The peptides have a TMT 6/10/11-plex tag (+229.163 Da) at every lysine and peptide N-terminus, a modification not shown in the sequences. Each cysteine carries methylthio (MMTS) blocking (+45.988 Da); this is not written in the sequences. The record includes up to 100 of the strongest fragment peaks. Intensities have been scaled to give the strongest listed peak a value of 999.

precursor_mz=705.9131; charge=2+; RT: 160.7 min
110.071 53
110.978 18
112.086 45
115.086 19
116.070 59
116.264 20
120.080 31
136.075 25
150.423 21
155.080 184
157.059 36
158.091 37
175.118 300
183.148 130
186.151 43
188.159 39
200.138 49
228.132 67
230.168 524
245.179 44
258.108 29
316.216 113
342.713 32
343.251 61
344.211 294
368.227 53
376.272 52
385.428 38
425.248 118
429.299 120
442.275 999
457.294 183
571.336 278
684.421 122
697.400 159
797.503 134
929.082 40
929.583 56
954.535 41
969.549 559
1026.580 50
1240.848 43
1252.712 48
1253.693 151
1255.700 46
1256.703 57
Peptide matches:
1. NINLLGDGPLR (near certain)
Monoisotopic mass: 1409.8194 Da
Precursor error: -5.5 ppm
Share of listed intensity explained: 79%
Observed mass: 1409.812 Da
Ions assigned: 112.086 (imm. R-17) | 155.080 (int GP) | 158.091 (y_1-17) | 175.118 (y_1) | 200.138 (int IN-28) | 228.132 (int IN) | 230.168 (whole tag) | 316.216 (a_1) | 344.211 (b_1) | 368.227 (y_3-17) | 425.248 (y_4-17) | 429.299 (a_2) | 442.275 (y_4) | 457.294 (b_2) | 571.336 (b_3) | 684.421 (b_4) | 697.400 (precursor-17(2+)) | 797.503 (b_5) | 954.535 (y_9) | 969.549 (b_7) | 1026.580 (b_8)

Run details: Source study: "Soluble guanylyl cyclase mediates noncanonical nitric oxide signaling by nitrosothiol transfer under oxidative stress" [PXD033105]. Species in the dataset: Mus musculus and Rattus norvegicus. The protein sample was treated with trypsin for digestion. For these measurements the instrument was Q Exactive HF.